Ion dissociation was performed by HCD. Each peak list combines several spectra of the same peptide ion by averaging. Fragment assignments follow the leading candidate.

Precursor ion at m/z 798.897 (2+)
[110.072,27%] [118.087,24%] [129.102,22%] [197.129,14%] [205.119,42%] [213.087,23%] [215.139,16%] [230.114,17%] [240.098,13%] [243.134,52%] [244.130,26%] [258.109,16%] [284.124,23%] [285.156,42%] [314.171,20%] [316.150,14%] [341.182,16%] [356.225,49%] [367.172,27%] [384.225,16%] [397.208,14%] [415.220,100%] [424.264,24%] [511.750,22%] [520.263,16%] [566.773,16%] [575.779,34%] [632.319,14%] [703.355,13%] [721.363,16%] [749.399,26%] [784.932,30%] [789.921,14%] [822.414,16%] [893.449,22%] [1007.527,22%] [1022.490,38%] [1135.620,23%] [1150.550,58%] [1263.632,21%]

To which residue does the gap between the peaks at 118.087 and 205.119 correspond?
The peaks are 87.032 apart, matching serine (S) with residue mass 87.032.

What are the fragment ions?
y1 118.09; y2 205.12; b2 230.11; b3 367.17; b7 721.36; b8 822.41; b9 893.45; b10 1022.49; b10++ 511.75; b11 1150.55; b11++ 575.78; b12 1263.63; b12++ 632.32; y3-H2O 316.15; b2-NH3 213.09; b7-H2O 703.36; b11-H2O++ 566.77; IT-H2O internal 197.13; IT internal 215.14; EQ-H2O internal 240.10; LE internal 243.13; EQ internal 258.11; ITAE internal 415.22; Imm-H 110.07

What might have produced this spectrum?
{"TQHPGSITAEQLESV": "almost certain"}

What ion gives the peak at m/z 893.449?
The peak at m/z 893.449 belongs to b9, i.e. the first 9 residues (TQHPGSITA), charge 1+.

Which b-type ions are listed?
b2, b3, b7, b8, b9, b10, b11 and b12.

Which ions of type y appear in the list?
y1 and y2.